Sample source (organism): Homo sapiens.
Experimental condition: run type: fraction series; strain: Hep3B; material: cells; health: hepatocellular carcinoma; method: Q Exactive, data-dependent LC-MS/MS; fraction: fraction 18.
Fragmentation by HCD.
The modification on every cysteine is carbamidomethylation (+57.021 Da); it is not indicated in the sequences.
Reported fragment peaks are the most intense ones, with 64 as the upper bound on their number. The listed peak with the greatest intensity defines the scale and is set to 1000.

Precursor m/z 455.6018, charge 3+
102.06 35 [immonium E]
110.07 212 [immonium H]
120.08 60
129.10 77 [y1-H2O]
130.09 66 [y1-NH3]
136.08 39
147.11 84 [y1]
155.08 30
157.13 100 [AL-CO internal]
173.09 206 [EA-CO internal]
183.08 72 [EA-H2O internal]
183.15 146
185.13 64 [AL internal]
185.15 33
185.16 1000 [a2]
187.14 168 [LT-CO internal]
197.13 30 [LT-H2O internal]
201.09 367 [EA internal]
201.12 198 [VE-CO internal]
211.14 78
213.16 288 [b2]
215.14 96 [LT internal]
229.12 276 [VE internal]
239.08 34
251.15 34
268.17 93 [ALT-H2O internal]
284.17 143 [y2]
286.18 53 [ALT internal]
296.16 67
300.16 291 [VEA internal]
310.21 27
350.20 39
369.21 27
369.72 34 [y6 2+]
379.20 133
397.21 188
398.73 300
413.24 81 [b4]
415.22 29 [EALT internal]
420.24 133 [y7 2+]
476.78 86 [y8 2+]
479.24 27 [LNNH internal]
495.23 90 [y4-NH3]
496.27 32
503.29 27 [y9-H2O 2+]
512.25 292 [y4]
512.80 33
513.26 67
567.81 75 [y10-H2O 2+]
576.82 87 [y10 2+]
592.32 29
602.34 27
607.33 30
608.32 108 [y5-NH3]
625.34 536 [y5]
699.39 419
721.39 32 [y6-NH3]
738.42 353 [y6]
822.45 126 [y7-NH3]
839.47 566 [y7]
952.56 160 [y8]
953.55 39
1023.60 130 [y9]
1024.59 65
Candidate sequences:
#1 IVEALTLLNNHK | near certain, 99%
PTMs: none | Calculated monoisotopic mass: 1363.7823 Da | Error: +0.9 ppm | Bonds covered: 9 of 11 | From protein: NADH dehydrogenase [ubiquinone] 1 alpha subcomplex assembly factor 4 (NDUFAF4, Q9P032) | Location: 116-127 | Organism: Homo sapiens | Measured neutral mass: 1363.784 Da